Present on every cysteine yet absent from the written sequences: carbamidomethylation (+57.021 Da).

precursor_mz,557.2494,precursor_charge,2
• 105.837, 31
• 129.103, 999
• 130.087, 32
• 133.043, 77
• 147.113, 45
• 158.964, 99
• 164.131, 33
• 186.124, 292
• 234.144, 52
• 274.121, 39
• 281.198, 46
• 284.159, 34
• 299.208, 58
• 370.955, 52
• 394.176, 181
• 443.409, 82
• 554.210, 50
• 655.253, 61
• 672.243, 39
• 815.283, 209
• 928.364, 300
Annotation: y1 +K at 147.113, y2 +S at 234.144, y3 +C at 394.176, y4 +C at 554.210, y5 +T at 655.253, y6 +C at 815.283, y7 +L at 928.364, b2 +GK at 186.124, b3 +L at 299.208, y1-H2O at 129.103, y1-NH3 at 130.087, b3-H2O at 281.198, int. LC at 274.121, imm(C(cam)) at 133.043
Top candidate: GKLCTCCSK [0.99]
Modified residues: only the fixed ones
Formula: C42H76N14O15S3
Calculated mass: 1112.4777 Da
Share of listed intensity explained: 87%
Bond coverage: 7 of 8
Observed mass: 1112.484 Da
Order not shown by the fragments: G1-K2

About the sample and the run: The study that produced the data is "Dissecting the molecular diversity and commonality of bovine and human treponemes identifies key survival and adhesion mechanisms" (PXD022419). Peptides were generated by digestion with trypsin. The spectra were recorded on Q Exactive.